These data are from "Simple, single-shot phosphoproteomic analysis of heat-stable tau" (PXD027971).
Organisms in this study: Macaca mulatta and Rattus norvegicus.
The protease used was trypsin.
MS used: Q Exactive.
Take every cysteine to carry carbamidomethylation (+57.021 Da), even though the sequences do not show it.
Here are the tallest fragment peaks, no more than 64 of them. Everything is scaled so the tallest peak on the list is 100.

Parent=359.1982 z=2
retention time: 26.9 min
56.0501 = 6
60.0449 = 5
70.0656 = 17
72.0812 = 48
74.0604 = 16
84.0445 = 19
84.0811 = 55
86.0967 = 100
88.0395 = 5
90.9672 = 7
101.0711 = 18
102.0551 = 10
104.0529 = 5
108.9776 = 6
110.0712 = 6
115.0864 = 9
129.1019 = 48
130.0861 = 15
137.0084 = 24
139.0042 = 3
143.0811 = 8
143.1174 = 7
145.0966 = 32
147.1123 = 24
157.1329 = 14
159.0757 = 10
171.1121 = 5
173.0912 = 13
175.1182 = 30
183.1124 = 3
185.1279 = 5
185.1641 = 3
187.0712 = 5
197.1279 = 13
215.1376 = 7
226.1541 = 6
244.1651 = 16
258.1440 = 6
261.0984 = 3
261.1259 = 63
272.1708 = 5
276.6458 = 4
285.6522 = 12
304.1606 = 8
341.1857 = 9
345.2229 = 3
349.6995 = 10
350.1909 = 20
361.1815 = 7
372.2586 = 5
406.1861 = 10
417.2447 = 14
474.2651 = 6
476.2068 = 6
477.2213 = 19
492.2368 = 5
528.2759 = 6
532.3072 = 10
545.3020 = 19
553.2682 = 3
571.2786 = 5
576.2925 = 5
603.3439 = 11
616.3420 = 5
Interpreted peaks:
* 74.0604 = a1
* 86.0967 = immonium L/I
* 88.0395 = immonium D
* 145.0966 = a2
* 173.0912 = b2
* 175.1182 = y1
* 350.1909 = precursor-18^2+
* 474.2651 = y4
* 528.2759 = y5-17
* 545.3020 = y5
* 616.3420 = y6
First choice: TAAALDR [60%]; TAVPSSR [25%]